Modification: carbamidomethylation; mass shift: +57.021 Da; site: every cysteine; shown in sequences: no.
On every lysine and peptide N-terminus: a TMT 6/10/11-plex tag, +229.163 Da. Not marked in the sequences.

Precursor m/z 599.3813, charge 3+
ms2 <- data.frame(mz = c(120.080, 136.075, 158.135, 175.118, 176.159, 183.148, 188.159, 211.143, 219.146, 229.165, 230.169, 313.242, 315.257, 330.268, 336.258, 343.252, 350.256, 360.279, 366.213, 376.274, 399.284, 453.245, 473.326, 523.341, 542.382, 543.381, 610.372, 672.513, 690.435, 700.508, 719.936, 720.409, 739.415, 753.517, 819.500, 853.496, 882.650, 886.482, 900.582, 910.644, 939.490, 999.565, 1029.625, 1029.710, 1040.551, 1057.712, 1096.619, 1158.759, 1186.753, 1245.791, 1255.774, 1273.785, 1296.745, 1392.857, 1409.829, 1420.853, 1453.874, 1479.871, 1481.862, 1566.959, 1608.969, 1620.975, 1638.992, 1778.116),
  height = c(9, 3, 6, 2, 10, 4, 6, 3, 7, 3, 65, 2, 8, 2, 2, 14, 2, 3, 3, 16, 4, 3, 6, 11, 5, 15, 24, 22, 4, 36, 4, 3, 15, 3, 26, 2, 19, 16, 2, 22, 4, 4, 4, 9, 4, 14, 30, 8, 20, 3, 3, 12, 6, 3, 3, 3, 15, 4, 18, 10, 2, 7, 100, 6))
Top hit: LKPLFESFK (99%)
Mods: only the fixed ones; Calculated monoisotopic mass: 1795.1216 Da; Matched intensity: 59%; Bonds covered: 8 of 8; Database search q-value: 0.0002; Order taken from the database: none
Peak annotations: 376.274 y1 | 523.341 y2 | 610.372 y3 | 739.415 y4 | 886.482 y5 | 999.565 y6 | 1096.619 y7 | 366.213 y7^3+ | 1453.874 y8 | 343.252 b1 | 700.508 b2 | 399.284 b3^2+ | 910.644 b4 | 1057.712 b5 | 1186.753 b6 | 1273.785 b7 | 1420.853 b8 | 1255.774 b7-H2O | 315.257 a1 | 672.513 a2 | 882.650 a4 | 1029.710 a5 | 1158.759 a6 | 1245.791 a7 | 1392.857 a8 | 183.148 internal PL-CO | 211.143 internal PL | 120.080 imm F | 230.169 intact tag

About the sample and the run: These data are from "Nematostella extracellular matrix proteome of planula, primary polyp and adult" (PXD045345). Origin (species): Nematostella vectensis. Experimental condition: material: decellularized mesoglea (extracellular matrix). The proteins were cleaved with trypsin. Instrument = Q Exactive.